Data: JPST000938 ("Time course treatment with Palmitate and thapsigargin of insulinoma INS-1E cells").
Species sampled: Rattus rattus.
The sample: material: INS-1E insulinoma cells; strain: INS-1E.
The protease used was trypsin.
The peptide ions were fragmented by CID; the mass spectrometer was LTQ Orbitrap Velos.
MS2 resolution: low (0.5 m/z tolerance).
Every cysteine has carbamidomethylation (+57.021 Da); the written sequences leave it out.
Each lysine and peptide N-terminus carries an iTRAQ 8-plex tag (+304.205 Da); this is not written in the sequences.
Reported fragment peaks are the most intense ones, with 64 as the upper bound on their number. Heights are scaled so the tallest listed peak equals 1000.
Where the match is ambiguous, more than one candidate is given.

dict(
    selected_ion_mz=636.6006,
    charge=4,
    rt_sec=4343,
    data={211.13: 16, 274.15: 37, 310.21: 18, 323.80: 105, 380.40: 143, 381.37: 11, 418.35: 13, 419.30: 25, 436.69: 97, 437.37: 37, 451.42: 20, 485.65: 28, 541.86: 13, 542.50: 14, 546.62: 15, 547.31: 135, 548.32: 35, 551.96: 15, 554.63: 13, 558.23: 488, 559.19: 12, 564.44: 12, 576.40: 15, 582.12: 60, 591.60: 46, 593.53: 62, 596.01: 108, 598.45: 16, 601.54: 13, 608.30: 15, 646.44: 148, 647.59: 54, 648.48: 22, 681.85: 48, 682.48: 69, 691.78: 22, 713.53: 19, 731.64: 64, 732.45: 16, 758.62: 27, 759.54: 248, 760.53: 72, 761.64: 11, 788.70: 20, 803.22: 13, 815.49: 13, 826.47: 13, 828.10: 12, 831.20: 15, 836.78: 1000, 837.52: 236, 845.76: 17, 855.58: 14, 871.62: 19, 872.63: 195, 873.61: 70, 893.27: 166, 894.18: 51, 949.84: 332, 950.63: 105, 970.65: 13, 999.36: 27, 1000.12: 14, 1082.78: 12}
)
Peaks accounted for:
m/z 836.78: y(14)^2
m/z 558.23: y(14)^3
m/z 949.84: y(16)^2
m/z 759.54: b(4)
m/z 872.63: b(5)
m/z 893.27: y(15)^2
m/z 646.44: b(3)
m/z 380.40: b(4)^2
m/z 547.31: b(2)
m/z 596.01: y(15)^3
m/z 323.80: b(3)^2
m/z 760.53: b(4) M+1
m/z 873.61: b(5) M+1
m/z 582.12: y(9)^2
m/z 647.59: b(3) M+1
m/z 681.85: y(11)^2
m/z 548.32: b(2) M+1
m/z 999.36: y(17)^2
m/z 419.30: b(1)
m/z 691.78: b(10)^2
m/z 788.70: b(12)-H2O^2
Match: NQVIIPLVLSPDRDEDLM(ox)R - 99%
Modifications: oxidation on M18
Calculated monoisotopic mass: 2542.3732 Da
Intensity explained: 73%
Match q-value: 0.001
Order taken from the database: P6-V8, L9-S10, P11-R19